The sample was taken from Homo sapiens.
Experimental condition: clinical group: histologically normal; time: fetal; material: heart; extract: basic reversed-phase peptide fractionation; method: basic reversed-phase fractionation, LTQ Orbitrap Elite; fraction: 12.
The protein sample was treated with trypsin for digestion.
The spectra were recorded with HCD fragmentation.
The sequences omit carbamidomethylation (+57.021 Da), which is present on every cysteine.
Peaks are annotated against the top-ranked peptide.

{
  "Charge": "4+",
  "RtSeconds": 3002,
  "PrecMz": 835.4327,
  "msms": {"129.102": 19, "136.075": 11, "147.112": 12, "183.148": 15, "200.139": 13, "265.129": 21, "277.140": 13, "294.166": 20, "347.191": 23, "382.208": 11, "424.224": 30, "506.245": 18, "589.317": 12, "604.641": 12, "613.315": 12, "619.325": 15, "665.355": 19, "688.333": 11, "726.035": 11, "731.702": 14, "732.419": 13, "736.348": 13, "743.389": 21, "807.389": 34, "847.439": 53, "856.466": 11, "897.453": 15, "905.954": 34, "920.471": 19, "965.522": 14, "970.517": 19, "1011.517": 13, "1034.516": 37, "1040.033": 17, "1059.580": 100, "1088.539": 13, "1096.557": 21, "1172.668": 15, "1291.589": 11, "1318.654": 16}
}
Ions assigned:
  147.11 y_1 +K
  347.19 y_3 +AE
  589.32 y_5 +EI
  736.35 y_6 +M[Oxidation]
  807.39 y_7 +A
  920.47 y_8 +L
  1034.52 y_9 +N
  1318.65 y_12 +GNI
  294.17 b_2 +HR
  506.25 b_4 +PD
  619.33 b_5 +L
  732.42 b_6 +I
  847.44 b_7 +D
  424.22 b_7²⁺
  613.32 b_10²⁺ +YSK
  905.95 b_15²⁺
  1096.56 b_19²⁺
  129.10 y_1-H2O
  743.39 y_7-CH4SO
  970.52 y_9-CH4SO
  277.14 b_2-NH3
  382.21 PIGN internal
  136.08 Imm-Y
Ranking:
#1 HRPDLIDYSKLNKDDPIGNINLAM[Oxidation]EIAEK (99%)
Chemical formula: C145H236N40O48S | Calculated monoisotopic mass: 3337.6976 Da | Mass error: +1.2 ppm | Explained intensity: 59% | Species: Homo sapiens | Precursor neutral mass: 3337.702 Da | Order taken from the database: H1-R2, P3-D4, Y8-K10, L11-D15, P16-I17, G18-N19, E25-I26, A27-E28